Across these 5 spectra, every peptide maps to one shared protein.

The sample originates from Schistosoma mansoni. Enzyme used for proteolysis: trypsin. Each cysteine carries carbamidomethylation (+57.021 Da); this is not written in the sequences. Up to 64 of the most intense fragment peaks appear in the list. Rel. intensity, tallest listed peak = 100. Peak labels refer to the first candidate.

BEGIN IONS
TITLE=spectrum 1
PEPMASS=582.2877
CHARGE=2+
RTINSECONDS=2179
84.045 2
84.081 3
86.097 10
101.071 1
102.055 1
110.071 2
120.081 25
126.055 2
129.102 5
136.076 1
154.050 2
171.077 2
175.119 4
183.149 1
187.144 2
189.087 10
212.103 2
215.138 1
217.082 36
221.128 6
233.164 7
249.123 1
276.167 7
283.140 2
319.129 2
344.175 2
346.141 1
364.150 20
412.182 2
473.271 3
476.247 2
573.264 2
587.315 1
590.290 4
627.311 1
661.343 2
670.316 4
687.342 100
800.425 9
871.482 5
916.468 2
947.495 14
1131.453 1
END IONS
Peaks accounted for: 175.119 (y1+); 276.167 (y2+); 476.247 (y4+); 590.290 (y5+); 687.342 (y6+); 344.175 (y6++); 800.425 (y7+); 947.495 (y8+); 217.082 (b2+); 364.150 (b3+); 573.264 (y5-NH3+); 346.141 (b3-H2O+); 670.316 (b6-H2O+); 189.087 (a2+); 212.103 (PN internal); 283.140 (PNA internal); 412.182 (PNAE internal); 84.045 (imm. E-H2O); 86.097 (imm. L/I); 102.055 (imm. E); 120.081 (imm. F)
What it could be:
#1 SEFIPNAETR: 0.99

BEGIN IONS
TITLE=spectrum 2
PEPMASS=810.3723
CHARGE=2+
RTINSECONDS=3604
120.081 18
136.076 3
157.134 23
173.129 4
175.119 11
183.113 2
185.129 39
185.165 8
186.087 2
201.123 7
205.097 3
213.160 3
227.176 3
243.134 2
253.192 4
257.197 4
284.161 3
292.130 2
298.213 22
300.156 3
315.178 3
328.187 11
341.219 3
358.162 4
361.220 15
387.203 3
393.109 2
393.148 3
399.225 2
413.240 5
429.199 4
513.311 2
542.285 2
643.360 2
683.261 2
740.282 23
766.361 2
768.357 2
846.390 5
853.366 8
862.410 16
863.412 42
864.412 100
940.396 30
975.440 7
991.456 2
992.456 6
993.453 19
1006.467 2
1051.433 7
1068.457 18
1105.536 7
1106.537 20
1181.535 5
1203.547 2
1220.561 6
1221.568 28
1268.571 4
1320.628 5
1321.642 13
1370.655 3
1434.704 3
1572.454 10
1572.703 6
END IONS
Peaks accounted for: 175.119 (y1+); 683.261 (y5+); 740.282 (y6+); 853.366 (y7+); 940.396 (y8+); 1068.457 (y9+); 1181.535 (y10+); 1268.571 (y11+); 205.097 (b2+); 1051.433 (y9-NH3+); 292.130 (GFS internal); 120.081 (imm. F)
What it could be:
#1 FGFSLQSLGSTCCR: 0.99

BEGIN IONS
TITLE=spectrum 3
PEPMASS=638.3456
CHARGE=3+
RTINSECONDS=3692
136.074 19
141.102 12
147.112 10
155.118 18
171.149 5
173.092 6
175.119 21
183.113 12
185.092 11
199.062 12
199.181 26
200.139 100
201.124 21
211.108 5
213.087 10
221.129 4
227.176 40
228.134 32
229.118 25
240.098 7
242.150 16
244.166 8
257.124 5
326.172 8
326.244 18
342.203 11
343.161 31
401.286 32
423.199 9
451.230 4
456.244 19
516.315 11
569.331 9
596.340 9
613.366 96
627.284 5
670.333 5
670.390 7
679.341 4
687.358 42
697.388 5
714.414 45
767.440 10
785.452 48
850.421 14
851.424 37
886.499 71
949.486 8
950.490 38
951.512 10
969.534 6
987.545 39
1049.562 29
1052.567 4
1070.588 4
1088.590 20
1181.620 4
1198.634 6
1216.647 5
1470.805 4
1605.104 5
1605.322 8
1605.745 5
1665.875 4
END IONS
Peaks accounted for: 175.119 (y1+); 401.286 (y3+); 516.315 (y4+); 613.366 (y5+); 714.414 (y6+); 785.452 (y7+); 886.499 (y8+); 987.545 (y9+); 1088.590 (y10+); 1216.647 (y11+); 228.134 (b2+); 343.161 (b3+); 456.244 (b4+); 569.331 (b5+); 697.388 (b6+); 596.340 (y5-NH3+); 767.440 (y7-H2O+); 969.534 (y9-H2O+); 1070.588 (y10-H2O+); 1198.634 (y11-H2O+); 211.108 (b2-NH3+); 1181.620 (b11-H2O+); 200.139 (a2+); 173.092 (TA internal); 185.092 (PD-CO internal); 201.124 (ID-CO internal); 213.087 (PD internal); 229.118 (ID internal); 242.150 (LQ internal); 257.124 (QQ internal); 326.172 (PDI internal); 342.203 (IDL internal)
What it could be:
#1 NIDLLQQTTTATPDIIR: 0.90
Likely co-fragmented peptide: LLVVYPWTQR (2+, m/z 637.87): 227.176 (b2+); 326.244 (b3+); 687.358 (y5+); 850.421 (y6+); 949.486 (y7+)

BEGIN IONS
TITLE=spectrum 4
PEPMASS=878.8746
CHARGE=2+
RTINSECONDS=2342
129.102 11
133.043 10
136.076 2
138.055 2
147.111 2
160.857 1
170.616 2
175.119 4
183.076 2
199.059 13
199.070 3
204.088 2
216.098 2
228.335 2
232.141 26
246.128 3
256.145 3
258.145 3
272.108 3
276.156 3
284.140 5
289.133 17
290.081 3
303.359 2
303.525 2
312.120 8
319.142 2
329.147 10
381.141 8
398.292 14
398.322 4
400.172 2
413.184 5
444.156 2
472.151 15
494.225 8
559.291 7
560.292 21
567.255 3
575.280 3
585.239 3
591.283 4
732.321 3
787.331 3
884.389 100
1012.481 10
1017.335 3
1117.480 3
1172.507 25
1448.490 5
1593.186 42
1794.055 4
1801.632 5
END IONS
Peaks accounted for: 175.119 (y1+); 232.141 (y2+); 567.255 (y5+); 787.331 (y7+); 884.389 (y8+); 1012.481 (y9+); 1172.507 (y10+); 183.076 (b2+); 312.120 (b3+); 472.151 (b4+); 585.239 (b5+); 444.156 (a4+); 289.133 (CK internal); 290.081 (EC internal); 133.043 (imm. C(cam)); 136.076 (imm. Y)
What it could be:
#1 [Gln->pyro-Glu]-QAECICKPGYYGDGR: 0.99

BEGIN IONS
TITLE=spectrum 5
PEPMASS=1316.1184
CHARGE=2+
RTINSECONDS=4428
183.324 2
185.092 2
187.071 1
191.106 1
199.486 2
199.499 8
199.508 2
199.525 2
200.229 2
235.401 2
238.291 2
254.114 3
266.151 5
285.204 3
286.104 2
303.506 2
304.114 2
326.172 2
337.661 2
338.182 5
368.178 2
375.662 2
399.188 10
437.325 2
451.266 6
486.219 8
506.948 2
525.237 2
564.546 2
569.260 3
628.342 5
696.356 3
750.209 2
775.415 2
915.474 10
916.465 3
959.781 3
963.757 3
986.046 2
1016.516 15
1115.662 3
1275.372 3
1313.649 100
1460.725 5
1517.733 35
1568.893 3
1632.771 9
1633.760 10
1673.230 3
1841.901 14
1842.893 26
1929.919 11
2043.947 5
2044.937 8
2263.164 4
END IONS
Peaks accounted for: 338.182 (y2+); 451.266 (y3+); 915.474 (y7+); 1016.516 (y8+); 1313.649 (y11+); 1460.725 (y12+); 1517.733 (y13+); 1632.771 (y14+); 1842.893 (y16+); 1929.919 (y17+); 2044.937 (y18+); 304.114 (b3+); 286.104 (b3-H2O+); 569.260 (b6-H2O+); 185.092 (SP internal); 326.172 (PID internal); 399.188 (PSVD internal); 486.219 (PSVDS internal)
What it could be:
#1 TDSPSVDSPIDGFPAETGPFYLYR: 0.99

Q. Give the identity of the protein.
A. Hepatopoietin-A (A0A3Q0KP79).